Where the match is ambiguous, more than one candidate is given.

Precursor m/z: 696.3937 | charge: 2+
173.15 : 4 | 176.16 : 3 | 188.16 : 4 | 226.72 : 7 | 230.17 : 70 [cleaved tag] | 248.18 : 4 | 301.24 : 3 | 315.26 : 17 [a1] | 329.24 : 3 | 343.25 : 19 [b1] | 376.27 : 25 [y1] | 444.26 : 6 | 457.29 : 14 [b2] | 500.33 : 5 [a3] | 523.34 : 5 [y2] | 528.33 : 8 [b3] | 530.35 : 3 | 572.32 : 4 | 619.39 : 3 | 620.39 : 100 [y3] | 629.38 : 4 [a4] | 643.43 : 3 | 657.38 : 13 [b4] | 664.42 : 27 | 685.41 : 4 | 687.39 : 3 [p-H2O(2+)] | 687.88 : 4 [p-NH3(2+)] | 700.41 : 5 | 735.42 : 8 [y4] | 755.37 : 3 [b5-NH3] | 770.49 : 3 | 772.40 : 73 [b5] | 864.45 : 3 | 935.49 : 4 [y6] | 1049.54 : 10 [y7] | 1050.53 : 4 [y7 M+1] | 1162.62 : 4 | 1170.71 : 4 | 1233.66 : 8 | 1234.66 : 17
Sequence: [TMT6plex]-INAEDPFK[TMT6plex] (0.90)
Elemental formula: C58[13C]8H104N12[15N]2O18 | Calculated monoisotopic mass: 1390.7862 Da | Error: -9.6 ppm | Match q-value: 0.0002

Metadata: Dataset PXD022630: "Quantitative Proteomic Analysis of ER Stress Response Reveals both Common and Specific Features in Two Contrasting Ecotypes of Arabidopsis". Organism: Arabidopsis thaliana. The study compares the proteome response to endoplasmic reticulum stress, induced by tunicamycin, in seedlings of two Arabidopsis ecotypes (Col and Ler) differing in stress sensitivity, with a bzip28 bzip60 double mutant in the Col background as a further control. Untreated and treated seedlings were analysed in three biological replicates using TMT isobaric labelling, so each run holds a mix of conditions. The enzyme used for digestion was trypsin. The spectra come from Q Exactive, and fragmentation was by HCD.